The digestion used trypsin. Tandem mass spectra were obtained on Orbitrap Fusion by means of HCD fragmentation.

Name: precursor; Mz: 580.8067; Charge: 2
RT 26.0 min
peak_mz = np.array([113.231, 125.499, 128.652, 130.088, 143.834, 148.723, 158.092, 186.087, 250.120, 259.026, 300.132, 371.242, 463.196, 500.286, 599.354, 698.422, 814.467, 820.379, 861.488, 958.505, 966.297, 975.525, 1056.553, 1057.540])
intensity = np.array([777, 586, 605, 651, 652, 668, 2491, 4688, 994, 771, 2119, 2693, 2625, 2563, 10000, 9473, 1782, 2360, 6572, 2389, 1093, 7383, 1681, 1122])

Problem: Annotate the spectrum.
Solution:
y3 +PVR 371.24
y4 +E 500.29
y5 +V 599.35
y6 +V 698.42
y7 +Y 861.49
y8 +N 975.53
b2 +NA 186.09
b3 +N 300.13
b4 +Y 463.20
y8-NH3 958.51
a2 158.09

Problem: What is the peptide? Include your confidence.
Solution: {"NANYVVEPVR": 0.99}

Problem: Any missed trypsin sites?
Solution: Count: 0.